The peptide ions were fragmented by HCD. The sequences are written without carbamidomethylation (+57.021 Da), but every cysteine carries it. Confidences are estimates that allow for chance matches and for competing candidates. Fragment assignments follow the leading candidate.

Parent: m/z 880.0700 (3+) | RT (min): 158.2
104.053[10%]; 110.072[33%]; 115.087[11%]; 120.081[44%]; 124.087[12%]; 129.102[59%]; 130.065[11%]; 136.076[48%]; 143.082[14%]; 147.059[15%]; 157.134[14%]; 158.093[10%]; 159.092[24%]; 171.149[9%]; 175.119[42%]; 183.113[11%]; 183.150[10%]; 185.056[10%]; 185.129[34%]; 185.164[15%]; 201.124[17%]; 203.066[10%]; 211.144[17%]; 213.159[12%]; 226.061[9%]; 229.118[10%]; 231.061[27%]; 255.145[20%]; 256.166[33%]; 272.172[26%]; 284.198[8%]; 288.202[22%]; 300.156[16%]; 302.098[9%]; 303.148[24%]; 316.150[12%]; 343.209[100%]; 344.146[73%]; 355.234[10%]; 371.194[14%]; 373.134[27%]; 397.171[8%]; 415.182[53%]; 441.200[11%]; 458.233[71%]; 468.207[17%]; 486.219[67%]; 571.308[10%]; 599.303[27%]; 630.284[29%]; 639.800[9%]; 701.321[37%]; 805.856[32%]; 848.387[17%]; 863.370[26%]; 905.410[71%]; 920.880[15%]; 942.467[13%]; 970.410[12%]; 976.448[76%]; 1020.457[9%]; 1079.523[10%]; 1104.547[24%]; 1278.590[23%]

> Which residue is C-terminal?
R (arginine).

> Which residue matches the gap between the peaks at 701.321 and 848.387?
It works out to 147.066, which fits phenylalanine (F) (residue mass 147.068).

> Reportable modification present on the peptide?
Yes, it bears oxidation on M14.

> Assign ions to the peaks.
175.119 y1 +R, 272.172 y2 +P, 343.209 y3 +A, 458.233 y4 +D, 630.284 y6 +GD, 701.321 y7 +A, 848.387 y8 +F, 905.410 y9 +G, 976.448 y10 +A, 1104.547 y11 +K, 1020.457 y20^2, 231.061 b2 +DD, 344.146 b3 +I, 415.182 b4 +A, 486.219 b5 +A, 599.303 b6 +L, 158.093 y1-17, 255.145 y2-17, 397.171 b4-18, 468.207 b5-18, 203.066 a2, 316.150 a3, 571.308 a6, 115.087 int(AA-28), 143.082 int(AA), 157.134 int(IA-28), 185.129 int(IA), 185.164 int(LV-28), 201.124 int(DI-28), 213.159 int(LV), 229.118 int(DI), 256.166 int(IAA), 284.198 int(ALV), 300.156 int(DIA), 302.098 int(DDA), 355.234 int(AALV), 371.194 int(DIAA), 104.053 Imm-M, 120.081 Imm-F

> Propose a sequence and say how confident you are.
1. DDIAALVVDNGSGM[Oxidation]CKAGFAGDDAPR - very high, 99%

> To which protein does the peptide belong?
Actin, cytoplasmic 1 (ACTB, P60709), residues 3 to 28.